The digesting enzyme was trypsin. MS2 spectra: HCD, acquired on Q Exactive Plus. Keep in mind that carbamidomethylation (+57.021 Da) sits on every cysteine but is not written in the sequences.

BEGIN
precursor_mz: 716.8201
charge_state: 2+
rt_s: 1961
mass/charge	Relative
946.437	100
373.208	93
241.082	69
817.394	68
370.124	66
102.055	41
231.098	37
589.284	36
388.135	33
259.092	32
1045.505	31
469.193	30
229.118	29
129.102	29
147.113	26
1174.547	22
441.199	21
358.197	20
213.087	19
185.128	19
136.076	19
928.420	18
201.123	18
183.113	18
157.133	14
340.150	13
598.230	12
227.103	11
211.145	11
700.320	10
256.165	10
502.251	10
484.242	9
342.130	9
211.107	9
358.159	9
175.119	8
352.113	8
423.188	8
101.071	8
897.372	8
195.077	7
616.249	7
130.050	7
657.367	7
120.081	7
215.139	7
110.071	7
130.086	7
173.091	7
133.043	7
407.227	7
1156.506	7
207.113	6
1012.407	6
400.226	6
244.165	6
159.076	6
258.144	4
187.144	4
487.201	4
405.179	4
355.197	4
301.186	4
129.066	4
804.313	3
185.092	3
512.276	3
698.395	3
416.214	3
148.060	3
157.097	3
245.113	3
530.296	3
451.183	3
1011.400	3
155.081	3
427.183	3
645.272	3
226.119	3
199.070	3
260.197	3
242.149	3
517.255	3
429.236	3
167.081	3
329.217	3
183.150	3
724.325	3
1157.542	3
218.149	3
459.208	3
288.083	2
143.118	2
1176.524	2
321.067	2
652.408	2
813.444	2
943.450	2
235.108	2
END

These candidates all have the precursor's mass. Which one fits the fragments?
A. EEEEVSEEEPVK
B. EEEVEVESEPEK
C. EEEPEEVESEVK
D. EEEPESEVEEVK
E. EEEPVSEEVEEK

B, namely EEEVEVESEPEK. Matched b and y ions per candidate: 7 for A, 12 for B, 5 for C, 5 for D and 5 for E.

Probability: 99%
Fragment assignments:
y8	946.437
y3	373.208
b2-H2O	241.082
y7	817.394
b3-H2O	370.124
a1	102.055
a2	231.098
y5	589.284
b3	388.135
b2	259.092
y9	1045.505
b4-H2O	469.193
internal EV	229.118
y1-H2O	129.102
y1	147.113
y10	1174.547
y8-H2O	928.420
internal EV-CO	201.123
internal EEV-H2O	340.150
b5-H2O	598.230
internal EP	227.103
y6-H2O	700.320
y4	502.251
y4-H2O	484.242
internal EV-H2O	211.107
internal EEV	358.159
b5	616.249
y1-NH3	130.086
y2-H2O	258.144
b4	487.201
y3-H2O	355.197
a4	459.208